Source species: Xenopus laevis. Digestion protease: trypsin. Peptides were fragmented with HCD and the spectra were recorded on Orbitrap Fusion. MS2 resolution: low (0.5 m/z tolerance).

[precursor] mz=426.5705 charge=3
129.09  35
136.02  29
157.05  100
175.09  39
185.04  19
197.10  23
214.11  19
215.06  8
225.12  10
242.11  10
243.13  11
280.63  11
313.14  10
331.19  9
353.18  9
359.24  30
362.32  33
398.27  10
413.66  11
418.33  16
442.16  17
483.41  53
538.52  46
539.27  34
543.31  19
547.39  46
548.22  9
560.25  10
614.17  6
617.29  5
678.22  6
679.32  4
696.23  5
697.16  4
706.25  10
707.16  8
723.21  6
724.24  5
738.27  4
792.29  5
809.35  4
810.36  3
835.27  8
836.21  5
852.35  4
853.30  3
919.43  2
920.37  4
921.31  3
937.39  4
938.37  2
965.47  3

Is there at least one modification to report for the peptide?
Negative.

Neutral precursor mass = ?
The expression (m/z − 1.00728) × 3 evaluates to 1276.690 Da.

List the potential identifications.
#1 AIQLEYTGARR: 0.99

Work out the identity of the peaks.
y1 175.09
y2 331.19
y5 560.25
y5 2+ 280.63
y6 723.21
y6 2+ 362.32
y6 3+ 242.11
y7 852.35
y8 965.47
y8 2+ 483.41
y9 2+ 547.39
b2 185.04
b3 313.14
y4-NH3 442.16
y6-NH3 706.25
y6-H2O 2+ 353.18
y7-NH3 835.27
a4 398.27
a2 or y1-H2O 157.05
b10-H2O 2+ or y5-NH3 543.31
immonium Y 136.02
y7-NH3 13C 836.21

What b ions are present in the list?
b2 and b3.